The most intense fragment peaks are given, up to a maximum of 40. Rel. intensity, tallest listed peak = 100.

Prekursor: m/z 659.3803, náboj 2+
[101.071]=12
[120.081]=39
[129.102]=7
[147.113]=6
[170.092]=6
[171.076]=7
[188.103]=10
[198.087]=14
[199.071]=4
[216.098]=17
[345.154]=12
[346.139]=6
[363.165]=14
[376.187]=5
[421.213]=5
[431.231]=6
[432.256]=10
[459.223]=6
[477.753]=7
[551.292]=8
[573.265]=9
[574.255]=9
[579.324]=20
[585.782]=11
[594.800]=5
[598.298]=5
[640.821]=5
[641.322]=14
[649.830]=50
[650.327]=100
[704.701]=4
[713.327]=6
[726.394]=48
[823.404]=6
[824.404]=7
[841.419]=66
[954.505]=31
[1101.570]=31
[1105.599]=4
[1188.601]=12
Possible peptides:
1) LVELANYLLNR, 0.60
Neutral mass: 1316.746 Da
Interpreted peaks:
1105.599 y9
Probably mixed in: QSFLDFFREK [z=2] - y1 147.113, b2 216.098, b3 363.165, y3 432.256, y4 579.324, y5 726.394, y6 841.419, y7 954.505, y8 1101.570, y9 1188.601

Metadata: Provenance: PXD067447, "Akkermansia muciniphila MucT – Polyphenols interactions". Species of origin: Akkermansia muciniphila ATCC BAA-835. The sample: strain: MucT (ATCC BAA-835); material: cells; medium: basal medium; treatment: vehicle control; time: 12 h. Enzyme: trypsin. Acquisition details: instrument Orbitrap Exploris 480, fragmentation HCD.